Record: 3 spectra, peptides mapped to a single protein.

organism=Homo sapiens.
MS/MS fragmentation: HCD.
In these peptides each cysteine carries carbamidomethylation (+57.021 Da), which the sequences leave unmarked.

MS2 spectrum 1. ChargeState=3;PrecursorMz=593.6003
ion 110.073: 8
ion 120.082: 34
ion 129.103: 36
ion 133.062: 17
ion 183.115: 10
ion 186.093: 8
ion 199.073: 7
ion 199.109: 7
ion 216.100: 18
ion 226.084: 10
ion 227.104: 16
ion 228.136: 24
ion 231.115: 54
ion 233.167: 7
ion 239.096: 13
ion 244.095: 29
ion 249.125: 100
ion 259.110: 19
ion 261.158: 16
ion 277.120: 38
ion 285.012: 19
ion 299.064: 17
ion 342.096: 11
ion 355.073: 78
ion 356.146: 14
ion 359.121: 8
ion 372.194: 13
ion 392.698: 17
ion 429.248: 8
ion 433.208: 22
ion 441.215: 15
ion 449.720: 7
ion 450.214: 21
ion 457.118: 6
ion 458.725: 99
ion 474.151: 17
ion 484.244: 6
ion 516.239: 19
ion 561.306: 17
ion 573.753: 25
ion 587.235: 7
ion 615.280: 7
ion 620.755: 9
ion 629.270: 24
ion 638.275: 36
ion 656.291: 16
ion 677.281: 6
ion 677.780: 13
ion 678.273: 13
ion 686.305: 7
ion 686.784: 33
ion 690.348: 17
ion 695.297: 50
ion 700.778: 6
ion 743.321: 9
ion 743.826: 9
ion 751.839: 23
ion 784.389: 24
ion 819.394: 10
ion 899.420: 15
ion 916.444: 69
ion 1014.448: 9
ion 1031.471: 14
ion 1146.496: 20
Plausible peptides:
1) EFLNEDDPEEKGDKN (prob. 0.99)
Fragment matches: imm. F = 120.082; y1 = 133.062; int(PE-CO) = 199.109; int(NE-CO) = 216.100; int(NE-H2O) = 226.084; int(PE) = 227.104; int(LN) = 228.136; int(NE) = 244.095; a2 = 249.125; b2-H2O = 259.110; y2 = 261.158; b2 = 277.120; int(PEE) = 356.146; int(NED) = 359.121; b3-H2O = 372.194; int(KGDK) = 429.248; y4 = 433.208; y8-H2O^2 = 449.720; y8-NH3^2 = 450.214; y8^2 = 458.725; int(NEDD) = 474.151; int(PEEK) = 484.244; y9^2 = 516.239; y5 = 561.306; y10^2 = 573.753; b5-H2O = 615.280; y11-H2O^2 = 629.270; y11^2 = 638.275; int(PEEKGD) = 656.291; y12-NH3^2 = 686.784; y6 = 690.348; y12^2 = 695.297; y13-NH3^2 = 743.321; y13-NH3^2+i = 743.826; y13^2 = 751.839; y7 = 819.394; y8-NH3 = 899.420; y8 = 916.444; y9-NH3 = 1014.448; y9 = 1031.471; y10 = 1146.496

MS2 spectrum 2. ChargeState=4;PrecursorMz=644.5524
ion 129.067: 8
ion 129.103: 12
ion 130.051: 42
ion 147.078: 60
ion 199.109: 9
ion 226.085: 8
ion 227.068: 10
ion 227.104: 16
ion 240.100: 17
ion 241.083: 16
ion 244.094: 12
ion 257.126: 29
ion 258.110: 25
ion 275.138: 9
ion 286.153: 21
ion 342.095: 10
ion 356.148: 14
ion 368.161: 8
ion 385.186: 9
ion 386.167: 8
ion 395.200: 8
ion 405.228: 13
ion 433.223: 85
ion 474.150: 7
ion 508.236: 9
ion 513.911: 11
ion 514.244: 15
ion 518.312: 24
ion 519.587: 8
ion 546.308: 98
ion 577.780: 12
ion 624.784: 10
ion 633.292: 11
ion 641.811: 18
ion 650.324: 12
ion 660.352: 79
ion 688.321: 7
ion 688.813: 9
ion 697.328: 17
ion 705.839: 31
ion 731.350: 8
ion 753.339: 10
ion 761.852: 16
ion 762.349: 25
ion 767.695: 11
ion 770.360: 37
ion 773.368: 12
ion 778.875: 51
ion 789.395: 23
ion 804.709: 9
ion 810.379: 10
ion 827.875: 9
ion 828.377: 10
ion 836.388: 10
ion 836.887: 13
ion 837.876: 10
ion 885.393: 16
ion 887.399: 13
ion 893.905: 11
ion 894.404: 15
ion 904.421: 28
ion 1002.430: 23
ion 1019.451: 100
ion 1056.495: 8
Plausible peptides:
1) REFLNEDDPEEKGDKNQQQQQ (prob. 0.99)
Fragment matches: y1-H2O = 129.067; y1-NH3 = 130.051; y1 = 147.078; int(PE-CO) = 199.109; int(NE-H2O) = 226.085; int(PE) = 227.104; int(NE) = 244.094; y2-H2O = 257.126; y2-NH3 = 258.110; y2 = 275.138; b2 = 286.153; int(PEE) = 356.148; y3-H2O = 385.186; y3-NH3 = 386.167; b6^2 = 395.200; a3 = 405.228; b3 = 433.223; int(NEDD) = 474.150; a4 = 518.312; y13^3 = 519.587; b4 = 546.308; b5 = 660.352; b19^3 = 767.695; y13-NH3^2 = 770.360; y13^2 = 778.875; b6 = 789.395; b20^3 = 810.379; y14-NH3^2 = 827.875; y14-NH3^2+i = 828.377; y14^2 = 836.388; y14^2+i = 836.887; b14^2 = 837.876; y15-NH3^2 = 885.393; b7-NH3 = 887.399; y15^2 = 893.905; y15^2+i = 894.404; b7 = 904.421; b8-NH3 = 1002.430; b8 = 1019.451

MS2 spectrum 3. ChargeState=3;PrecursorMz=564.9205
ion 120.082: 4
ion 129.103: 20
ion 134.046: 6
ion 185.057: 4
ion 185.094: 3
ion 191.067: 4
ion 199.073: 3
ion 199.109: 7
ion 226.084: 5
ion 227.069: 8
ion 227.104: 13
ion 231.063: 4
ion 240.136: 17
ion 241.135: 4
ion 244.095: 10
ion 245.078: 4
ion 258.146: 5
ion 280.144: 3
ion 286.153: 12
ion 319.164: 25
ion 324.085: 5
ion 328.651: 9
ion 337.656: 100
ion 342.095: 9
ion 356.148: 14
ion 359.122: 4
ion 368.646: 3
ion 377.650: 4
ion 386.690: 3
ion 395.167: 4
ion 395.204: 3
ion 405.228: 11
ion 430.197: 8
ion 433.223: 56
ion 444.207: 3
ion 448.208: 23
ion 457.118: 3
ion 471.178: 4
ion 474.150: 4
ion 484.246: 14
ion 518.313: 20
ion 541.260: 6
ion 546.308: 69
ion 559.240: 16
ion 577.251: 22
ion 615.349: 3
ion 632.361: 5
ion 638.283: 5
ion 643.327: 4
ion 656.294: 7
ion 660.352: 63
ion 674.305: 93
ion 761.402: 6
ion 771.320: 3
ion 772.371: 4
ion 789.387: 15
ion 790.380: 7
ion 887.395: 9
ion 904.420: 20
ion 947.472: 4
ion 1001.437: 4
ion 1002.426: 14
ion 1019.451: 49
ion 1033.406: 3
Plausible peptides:
1) REFLNEDDPEEKGD (prob. 0.99)
Fragment matches: imm. F = 120.082; y1 = 134.046; y2 = 191.067; int(PE-CO) = 199.109; int(NE-H2O) = 226.084; int(ED-H2O) = 227.069; int(PE) = 227.104; int(DD) = 231.063; int(EK-H2O) = 240.136; int(NE) = 244.095; int(ED) = 245.078; int(EK) = 258.146; b2 = 286.153; y3 = 319.164; y6-H2O^2 = 328.651; y6^2 = 337.656; int(PEE) = 356.148; int(NED) = 359.122; b6-NH3^2 = 386.690; y7^2 = 395.167; b6^2 = 395.204; a3 = 405.228; y4-H2O = 430.197; b3 = 433.223; b7-NH3^2 = 444.207; y4 = 448.208; int(DPEE) = 471.178; int(NEDD) = 474.150; int(PEEK) = 484.246; a4 = 518.313; b4 = 546.308; prec-NH3^3 = 559.240; y5 = 577.251; a5 = 632.361; b5-NH3 = 643.327; y6-H2O = 656.294; b5 = 660.352; y6 = 674.305; y7-H2O = 771.320; b6-NH3 = 772.371; b7-NH3 = 887.395; b7 = 904.420; b8-H2O = 1001.437; b8-NH3 = 1002.426; b8 = 1019.451; y9 = 1033.406

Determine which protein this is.
Cyclin-dependent kinase 19 (CDK19, Q9BWU1).

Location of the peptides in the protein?
REFLNEDDPEEKGD (356-369), REFLNEDDPEEKGDKNQQQQQ (356-376), EFLNEDDPEEKGDKN (357-371).

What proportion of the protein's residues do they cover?
covered=21; length=502 residues; coverage=4%